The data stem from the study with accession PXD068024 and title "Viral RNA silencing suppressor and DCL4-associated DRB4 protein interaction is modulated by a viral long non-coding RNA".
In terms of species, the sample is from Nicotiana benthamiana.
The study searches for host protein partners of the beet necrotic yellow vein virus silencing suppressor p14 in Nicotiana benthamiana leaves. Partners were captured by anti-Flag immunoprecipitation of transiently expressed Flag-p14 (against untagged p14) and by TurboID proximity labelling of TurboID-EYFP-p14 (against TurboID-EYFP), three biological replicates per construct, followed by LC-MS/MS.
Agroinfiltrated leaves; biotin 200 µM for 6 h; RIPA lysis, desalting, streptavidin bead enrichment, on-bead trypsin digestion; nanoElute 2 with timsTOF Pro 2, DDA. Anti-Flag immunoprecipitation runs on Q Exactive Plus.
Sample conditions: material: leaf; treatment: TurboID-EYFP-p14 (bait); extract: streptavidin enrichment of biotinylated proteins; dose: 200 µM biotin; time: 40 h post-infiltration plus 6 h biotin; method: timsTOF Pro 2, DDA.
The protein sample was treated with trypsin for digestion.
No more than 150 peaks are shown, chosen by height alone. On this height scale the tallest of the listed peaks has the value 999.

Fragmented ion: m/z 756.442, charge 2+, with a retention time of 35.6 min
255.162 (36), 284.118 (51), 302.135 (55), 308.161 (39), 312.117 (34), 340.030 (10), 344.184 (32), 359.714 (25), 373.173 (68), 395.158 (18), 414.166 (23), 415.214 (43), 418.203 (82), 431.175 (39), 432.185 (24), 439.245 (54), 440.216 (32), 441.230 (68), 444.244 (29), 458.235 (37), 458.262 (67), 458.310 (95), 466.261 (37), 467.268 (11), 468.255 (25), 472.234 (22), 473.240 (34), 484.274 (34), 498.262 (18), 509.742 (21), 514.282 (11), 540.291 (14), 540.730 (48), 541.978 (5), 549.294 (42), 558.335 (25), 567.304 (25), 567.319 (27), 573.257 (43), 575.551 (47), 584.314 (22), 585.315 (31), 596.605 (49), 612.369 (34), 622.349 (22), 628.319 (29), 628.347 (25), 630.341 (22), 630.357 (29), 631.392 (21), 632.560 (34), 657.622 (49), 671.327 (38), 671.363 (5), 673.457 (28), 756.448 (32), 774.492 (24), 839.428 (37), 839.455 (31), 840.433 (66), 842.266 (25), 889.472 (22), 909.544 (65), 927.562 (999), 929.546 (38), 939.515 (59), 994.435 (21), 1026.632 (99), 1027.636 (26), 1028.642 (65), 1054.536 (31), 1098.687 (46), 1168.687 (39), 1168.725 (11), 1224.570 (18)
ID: LTEAAVPGTTLGILR 0.90
Chemical formula: C67H118N18O21 | Calculated mass: 1510.8719 Da | Explained intensity: 43% | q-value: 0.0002 | Neutral mass: 1510.869 Da | Stretches of unproven order: L1-E3, P7-T9, T10-L11, G12-R15
Peak labels: 927.562 -> y9, 1026.632 -> y10, 458.310 -> y4, 840.433 -> b9, 909.544 -> y9-18, 302.135 -> internal TEA, 415.214 -> b4, 1168.687 -> y12, 344.184 -> b3, 585.315 -> b6, 567.319 -> b6-18, 1027.636 -> y10+i